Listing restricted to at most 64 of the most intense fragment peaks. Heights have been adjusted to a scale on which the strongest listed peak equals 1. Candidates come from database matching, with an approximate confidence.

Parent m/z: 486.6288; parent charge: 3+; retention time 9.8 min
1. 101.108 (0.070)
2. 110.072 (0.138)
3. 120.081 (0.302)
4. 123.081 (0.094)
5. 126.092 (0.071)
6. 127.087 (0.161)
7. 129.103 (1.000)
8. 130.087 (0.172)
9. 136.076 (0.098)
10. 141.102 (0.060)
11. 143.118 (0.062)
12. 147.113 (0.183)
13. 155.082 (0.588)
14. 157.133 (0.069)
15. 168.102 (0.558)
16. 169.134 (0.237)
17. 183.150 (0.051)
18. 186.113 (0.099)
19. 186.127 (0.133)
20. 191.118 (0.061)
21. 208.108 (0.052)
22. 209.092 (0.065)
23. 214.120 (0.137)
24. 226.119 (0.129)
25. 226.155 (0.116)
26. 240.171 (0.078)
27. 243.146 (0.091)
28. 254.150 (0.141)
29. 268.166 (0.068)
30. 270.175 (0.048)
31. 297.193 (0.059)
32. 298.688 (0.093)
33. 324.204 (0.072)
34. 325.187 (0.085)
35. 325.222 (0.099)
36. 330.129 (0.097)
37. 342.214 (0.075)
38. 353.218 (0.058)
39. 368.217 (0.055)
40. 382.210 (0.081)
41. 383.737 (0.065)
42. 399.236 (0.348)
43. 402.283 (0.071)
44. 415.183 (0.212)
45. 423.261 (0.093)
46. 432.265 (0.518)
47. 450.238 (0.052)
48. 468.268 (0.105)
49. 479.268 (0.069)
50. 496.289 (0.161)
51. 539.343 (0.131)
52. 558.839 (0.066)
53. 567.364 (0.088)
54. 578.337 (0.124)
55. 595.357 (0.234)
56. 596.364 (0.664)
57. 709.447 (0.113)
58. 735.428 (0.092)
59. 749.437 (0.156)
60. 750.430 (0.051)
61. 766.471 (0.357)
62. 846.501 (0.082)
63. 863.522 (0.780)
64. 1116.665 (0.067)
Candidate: KNVGPVPGIGHRVK, probability 0.99
PTMs: none; Molecular formula: C65H112N22O16; Calculated mass: 1456.8627 Da; Precursor mass error: +1.3 ppm; Bonds covered: 11 of 13; Protein's organism: Nitrospira moscoviensis; Observed mass: 1456.865 Da; Stretches of unproven order: K1-N2, R12-V13
Annotated peaks: 101.108 [a1], 110.072 [immonium H], 127.087 [int(GP-CO)], 129.103 [y1-H2O], 130.087 [y1-NH3], 147.113 [y1], 155.082 [int(GP)], 191.118 [b4-H2O^2], 214.120 [int(NV)], 226.119 [b2-NH3], 243.146 [b2], 254.150 [int(VGP)], 268.166 [int(PGI)], 270.175 [y4^2], 298.688 [y5^2], 324.204 [b3-H2O], 325.187 [b3-NH3], 342.214 [b3], 353.218 [int(VGPV)], 382.210 [b4-NH3], 383.737 [y7^2], 399.236 [b4], 402.283 [y3], 432.265 [y8^2], 496.289 [b5], 539.343 [y4], 558.839 [y11^2], 567.364 [a6], 595.357 [b6], 596.364 [y5], 709.447 [y6], 749.437 [b8], 766.471 [y7], 846.501 [y8-NH3], 863.522 [y8], 1116.665 [y11]

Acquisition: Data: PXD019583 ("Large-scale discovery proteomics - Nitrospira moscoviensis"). Sample origin: Nitrospira moscoviensis. Recorded for this sample: strain: M-1; genome: NZ_CP011801.1; material: cells; medium: NOB mineral salts medium with nitrite; setting: membrane bioreactor, steady state; extract: membrane protein fraction (DDM solubilised). The digestion used trypsin. The mass spectrometer was Q Exactive.